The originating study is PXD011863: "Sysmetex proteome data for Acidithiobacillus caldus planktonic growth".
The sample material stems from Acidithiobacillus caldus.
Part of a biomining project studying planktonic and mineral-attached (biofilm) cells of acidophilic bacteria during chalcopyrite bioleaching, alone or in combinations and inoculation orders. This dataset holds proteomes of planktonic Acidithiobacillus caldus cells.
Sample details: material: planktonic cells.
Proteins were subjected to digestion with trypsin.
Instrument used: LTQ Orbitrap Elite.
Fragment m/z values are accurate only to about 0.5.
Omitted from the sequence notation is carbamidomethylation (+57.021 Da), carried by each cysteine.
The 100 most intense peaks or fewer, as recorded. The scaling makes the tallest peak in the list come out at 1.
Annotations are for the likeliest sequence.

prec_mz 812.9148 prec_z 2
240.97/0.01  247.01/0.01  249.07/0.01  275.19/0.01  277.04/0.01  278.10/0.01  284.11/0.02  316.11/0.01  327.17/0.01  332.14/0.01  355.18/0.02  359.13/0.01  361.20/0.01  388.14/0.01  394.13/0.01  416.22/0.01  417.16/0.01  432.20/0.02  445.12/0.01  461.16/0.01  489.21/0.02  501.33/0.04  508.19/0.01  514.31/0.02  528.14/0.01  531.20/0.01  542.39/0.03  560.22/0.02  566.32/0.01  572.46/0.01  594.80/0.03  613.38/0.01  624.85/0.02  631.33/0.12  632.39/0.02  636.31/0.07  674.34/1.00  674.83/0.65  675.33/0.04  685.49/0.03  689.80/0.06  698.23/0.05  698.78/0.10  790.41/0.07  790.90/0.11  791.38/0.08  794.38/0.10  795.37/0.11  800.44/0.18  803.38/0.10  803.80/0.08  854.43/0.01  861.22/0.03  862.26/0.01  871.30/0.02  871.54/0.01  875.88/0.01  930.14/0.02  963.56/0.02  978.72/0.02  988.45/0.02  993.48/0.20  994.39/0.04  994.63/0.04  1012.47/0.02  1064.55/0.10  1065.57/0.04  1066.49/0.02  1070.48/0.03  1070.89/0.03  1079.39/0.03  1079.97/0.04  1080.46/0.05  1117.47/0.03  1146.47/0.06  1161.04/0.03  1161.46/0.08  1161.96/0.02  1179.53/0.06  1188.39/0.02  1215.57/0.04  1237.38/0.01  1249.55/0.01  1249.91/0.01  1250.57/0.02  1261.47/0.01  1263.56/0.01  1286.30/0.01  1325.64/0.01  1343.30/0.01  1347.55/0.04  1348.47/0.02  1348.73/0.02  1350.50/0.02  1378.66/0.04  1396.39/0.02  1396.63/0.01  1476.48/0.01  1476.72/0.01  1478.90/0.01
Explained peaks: y4 = 501.33, y6 = 685.49, y12^2 = 689.80, y7 = 800.44, p-H2O^2 = 803.80, y11 = 1215.57, y12 = 1378.66
Putative peptide: VFYDNDADLALIQK - good, 90%; else YLPADAPLFFQEGR with an M+1 precursor - speculative, 5%
The fragments do not clearly separate these candidates.
PTMs: none | Calculated monoisotopic mass: 1623.8144 Da | Precursor mass error: +0.4 ppm | Cleavages seen: 5 of 13 | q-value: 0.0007 | Protein: Ketol-acid reductoisomerase (NADP(+)) (ilvC, A0A1E7YUT8) | Protein positions: 3-16 | Organism: Acidithiobacillus caldus | Residues whose order the peaks leave open: V1-F2, D4-A7, L9-A10, L11-K14